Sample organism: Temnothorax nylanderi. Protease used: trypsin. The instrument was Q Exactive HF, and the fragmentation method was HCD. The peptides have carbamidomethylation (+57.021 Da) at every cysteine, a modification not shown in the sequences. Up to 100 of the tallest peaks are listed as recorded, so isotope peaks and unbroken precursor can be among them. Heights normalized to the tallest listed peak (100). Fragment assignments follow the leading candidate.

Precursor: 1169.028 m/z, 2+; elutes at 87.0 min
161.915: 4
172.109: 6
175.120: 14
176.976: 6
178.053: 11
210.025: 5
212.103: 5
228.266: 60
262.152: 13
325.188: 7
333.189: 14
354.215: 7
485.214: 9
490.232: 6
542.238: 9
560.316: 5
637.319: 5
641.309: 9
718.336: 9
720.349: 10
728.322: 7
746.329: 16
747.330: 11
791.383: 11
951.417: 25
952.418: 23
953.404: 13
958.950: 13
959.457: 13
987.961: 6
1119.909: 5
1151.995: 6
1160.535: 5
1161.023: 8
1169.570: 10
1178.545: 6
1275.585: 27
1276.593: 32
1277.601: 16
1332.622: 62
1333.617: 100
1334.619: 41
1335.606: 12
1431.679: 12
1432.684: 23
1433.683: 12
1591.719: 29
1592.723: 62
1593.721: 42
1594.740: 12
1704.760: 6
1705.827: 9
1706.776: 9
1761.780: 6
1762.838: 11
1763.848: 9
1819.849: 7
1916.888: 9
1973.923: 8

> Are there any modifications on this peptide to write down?
Nope.

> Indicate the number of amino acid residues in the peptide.
Length: 22 residues.

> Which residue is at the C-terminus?
Arginine, symbol R.

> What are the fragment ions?
y1 175.120, internal-GPG 212.103, y2 262.152, internal-PNI 325.188, y3 333.189, y5 560.316, a8 718.336, y6 720.349, b8-H2O 728.322, b8 746.329, b8 isotope 747.330, y7 791.383, y8 951.417, y8 isotope 952.418, y10-H2O 1160.535, y10 1178.545, y12 1332.622, y12 isotope 1333.617, y12 2nd isotope 1334.619, y13 1431.679, y14 1591.719

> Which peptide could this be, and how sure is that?
FGCGPGGICVGPNICACNLASR
Est. probability: 0.99

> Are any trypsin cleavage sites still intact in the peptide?
Zero missed sites.

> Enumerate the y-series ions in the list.
y1, y2, y3, y5, y6, y7, y8, y10, y12, y13 and y14.

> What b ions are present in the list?
b8.